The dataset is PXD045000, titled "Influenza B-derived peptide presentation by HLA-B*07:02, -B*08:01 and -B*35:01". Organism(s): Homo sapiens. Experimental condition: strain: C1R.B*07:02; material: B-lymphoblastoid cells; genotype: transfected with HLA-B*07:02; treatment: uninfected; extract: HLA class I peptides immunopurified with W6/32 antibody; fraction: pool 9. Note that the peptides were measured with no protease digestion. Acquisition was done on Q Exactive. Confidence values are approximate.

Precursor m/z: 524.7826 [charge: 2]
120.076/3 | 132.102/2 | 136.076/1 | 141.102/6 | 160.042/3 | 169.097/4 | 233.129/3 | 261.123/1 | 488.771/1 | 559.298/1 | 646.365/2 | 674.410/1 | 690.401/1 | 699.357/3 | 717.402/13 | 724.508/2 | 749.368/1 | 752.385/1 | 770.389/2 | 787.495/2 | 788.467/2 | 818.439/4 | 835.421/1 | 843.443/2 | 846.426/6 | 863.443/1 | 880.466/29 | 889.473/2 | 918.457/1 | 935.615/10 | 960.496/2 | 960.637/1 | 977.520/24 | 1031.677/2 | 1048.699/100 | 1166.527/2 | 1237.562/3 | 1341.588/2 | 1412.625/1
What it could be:
#1 APYARPNFL	firm, 99%
Mods: none; Chemical formula: C50H73N13O12; Share of listed intensity explained: 37%; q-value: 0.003; From protein: Polypeptide N-acetylgalactosaminyltransferase 4 (GALNT4, Q8N4A0); Location: 368-376; Stretches of unproven order: P6-N7
Peak identities:
| m/z | ion |
|---|---|
| 132.10 | y(1) |
| 136.08 | immonium Y |
| 141.10 | a(2) |
| 169.10 | b(2) |
| 559.30 | b(5) |
| 646.37 | y(5) |
| 699.36 | int PYARPN |
| 717.40 | y(6) |
| 752.39 | b(7)-H2O |
| 770.39 | b(7) |
| 863.44 | y(7)-NH3 |
| 880.47 | y(7) |
| 960.50 | y(8)-NH3 |
| 977.52 | y(8) |